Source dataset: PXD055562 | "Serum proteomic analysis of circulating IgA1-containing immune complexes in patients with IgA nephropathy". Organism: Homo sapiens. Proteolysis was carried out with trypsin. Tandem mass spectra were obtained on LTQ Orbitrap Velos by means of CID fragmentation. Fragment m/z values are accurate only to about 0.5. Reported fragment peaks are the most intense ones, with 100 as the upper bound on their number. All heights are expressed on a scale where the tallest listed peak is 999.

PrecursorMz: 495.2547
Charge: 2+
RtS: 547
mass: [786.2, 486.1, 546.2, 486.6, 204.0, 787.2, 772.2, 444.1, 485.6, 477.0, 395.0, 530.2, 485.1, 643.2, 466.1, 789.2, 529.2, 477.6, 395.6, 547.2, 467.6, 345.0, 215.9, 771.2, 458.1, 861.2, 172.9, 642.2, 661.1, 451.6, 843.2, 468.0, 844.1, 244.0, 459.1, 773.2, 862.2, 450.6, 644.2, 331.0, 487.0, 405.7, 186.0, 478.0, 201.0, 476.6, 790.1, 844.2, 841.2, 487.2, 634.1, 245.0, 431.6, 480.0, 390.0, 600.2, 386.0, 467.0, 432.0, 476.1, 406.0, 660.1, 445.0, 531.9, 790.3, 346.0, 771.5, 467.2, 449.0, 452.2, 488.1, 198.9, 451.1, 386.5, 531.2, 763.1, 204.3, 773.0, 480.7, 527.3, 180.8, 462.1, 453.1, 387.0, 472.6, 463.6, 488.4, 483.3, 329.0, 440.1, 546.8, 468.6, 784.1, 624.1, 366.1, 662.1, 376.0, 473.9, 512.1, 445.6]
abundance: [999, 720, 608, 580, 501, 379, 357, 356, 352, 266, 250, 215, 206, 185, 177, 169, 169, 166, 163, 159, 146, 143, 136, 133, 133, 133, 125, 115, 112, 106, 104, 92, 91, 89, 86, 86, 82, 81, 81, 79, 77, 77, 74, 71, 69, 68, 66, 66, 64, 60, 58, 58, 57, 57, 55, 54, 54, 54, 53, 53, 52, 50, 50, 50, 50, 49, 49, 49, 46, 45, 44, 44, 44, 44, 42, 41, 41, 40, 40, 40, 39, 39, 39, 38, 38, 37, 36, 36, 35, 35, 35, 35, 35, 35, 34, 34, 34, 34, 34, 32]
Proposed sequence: SLQDRGEGK (high, 99%)
Mods: none
Elemental formula: C39H68N14O16
Error: +1.1 ppm
Bonds covered: 7 of 8
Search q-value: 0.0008
Protein match: Plasma protease C1 inhibitor (SERPING1, P05155)
Interpreted peaks: 172.9 = a2, 186.0 = y2-H2O, 201.0 = b2, 204.0 = y2, 329.0 = b3, 390.0 = y4, 395.0 = y7^2, 444.1 = b4, 445.0 = b4 M+1, 451.6 = y8^2, 486.1 = p-H2O^2, 546.2 = y5, 600.2 = b5, 643.2 = y6-H2O, 661.1 = y6, 662.1 = y6 M+1, 772.2 = y7-NH3, 773.0 = y7-NH3 M+1, 786.2 = b7, 787.2 = b7 M+1, 789.2 = y7, 790.1 = y7 M+1, 843.2 = b8